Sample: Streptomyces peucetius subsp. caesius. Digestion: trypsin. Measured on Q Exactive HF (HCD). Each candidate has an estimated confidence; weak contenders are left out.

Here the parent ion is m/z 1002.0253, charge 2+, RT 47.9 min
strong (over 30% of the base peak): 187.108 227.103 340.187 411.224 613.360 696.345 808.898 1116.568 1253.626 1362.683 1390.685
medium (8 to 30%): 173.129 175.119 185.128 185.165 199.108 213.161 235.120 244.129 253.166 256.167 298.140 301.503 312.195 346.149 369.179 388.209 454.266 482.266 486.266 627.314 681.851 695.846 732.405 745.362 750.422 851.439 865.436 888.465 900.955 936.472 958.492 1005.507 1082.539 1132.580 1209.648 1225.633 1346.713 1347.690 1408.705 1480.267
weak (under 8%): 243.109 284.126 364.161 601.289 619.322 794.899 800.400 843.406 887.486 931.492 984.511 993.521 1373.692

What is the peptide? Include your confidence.
- IRSESPAFDLHHPEIAAL | 99%

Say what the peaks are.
{"185.128": "y2-H2O", "199.108": "PE-CO internal", "227.103": "PE internal", "235.120": "HP internal", "253.166": "b2-NH3", "256.167": "y3-H2O", "340.187": "PEI internal", "346.149": "HPE-H2O internal", "364.161": "HPE internal", "388.209": "LHH internal", "411.224": "PEIA internal", "486.266": "b4", "613.360": "y6", "627.314": "b11 2+", "695.846": "b12 2+", "696.345": "b12 2+ isotope", "732.405": "y7-H2O", "808.898": "b14 2+", "865.436": "b15 2+", "888.465": "b8", "900.955": "b16 2+", "936.472": "b17 2+", "1116.568": "b10", "1225.633": "a11", "1253.626": "b11", "1362.683": "a12", "1390.685": "b12"}

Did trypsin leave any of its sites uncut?
Count: 1. Location: after R2.

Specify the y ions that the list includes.
y6.